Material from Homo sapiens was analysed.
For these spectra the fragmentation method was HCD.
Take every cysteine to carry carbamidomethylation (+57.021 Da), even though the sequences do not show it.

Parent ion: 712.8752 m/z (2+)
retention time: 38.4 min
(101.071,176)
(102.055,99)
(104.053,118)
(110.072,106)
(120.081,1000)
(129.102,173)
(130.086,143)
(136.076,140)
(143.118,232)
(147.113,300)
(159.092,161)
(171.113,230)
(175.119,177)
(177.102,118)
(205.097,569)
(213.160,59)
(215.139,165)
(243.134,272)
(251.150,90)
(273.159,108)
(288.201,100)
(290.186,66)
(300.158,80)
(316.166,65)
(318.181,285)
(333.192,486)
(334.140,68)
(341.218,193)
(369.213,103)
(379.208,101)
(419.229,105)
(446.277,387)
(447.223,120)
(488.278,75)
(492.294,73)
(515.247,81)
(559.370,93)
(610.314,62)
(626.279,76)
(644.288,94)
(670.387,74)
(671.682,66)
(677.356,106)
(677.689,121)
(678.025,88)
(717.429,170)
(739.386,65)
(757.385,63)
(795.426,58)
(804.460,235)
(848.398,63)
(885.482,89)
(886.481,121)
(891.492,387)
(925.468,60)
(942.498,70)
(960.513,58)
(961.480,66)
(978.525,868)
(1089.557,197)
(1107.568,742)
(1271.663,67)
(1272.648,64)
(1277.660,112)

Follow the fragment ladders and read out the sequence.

Precursor record: m/z 712.8752 | charge 2+ | neutral mass 1423.736 Da.

Stepping through the y ions from the C-terminus, beginning from water plus a proton (19.018):
y1 147.113: +128.095 = K
y2 333.192: +186.079 = W
y3 446.277: +113.085 = L/I
y? 717.429: +271.152 = a gap that this step does not resolve
y? 804.460: +87.031 = S
y? 891.492: +87.032 = S
y? 978.525: +87.033 = S
y? 1107.568: +129.043 = E
Going from the last y ion to the whole peptide (MH+): 317.18 = a gap that this step does not resolve

For the b series, read from the N-terminus and start from a proton (1.007):
b2 205.097: +204.090 = possibly F + G (order not shown)
b3 318.181: +113.084 = L/I
b4 447.223: +129.042 = E

Putting the steps together: <gap 204.090>LESSS<gap 271.152>LWK. This is not a full sequence. L = Leu or Ile.

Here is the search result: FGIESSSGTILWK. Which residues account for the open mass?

FG weighs 204.090, for the gap of 204.090.
GTI weighs 271.153, for the gap of 271.152.
Total: 1423.735 Da calculated, 1423.736 Da from the precursor.

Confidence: very strong
Fragment assignments: 102.06 Imm-E, 120.08 Imm-F, 129.10 y1-H2O, 130.09 y1-NH3, 143.12 GI-CO internal, 147.11 y1, 159.09 Imm-W, 171.11 GI internal, 177.10 a2, 205.10 b2, 215.14 TI internal, 243.13 IE internal, 290.19 a3, 300.16 GIE internal, 316.17 y2-NH3, 318.18 b3, 333.19 y2, 419.23 a4, 446.28 y3, 447.22 b4, 717.43 y6, 804.46 y7, 891.49 y8, 960.51 y9-H2O, 978.53 y9, 1089.56 y10-H2O, 1107.57 y10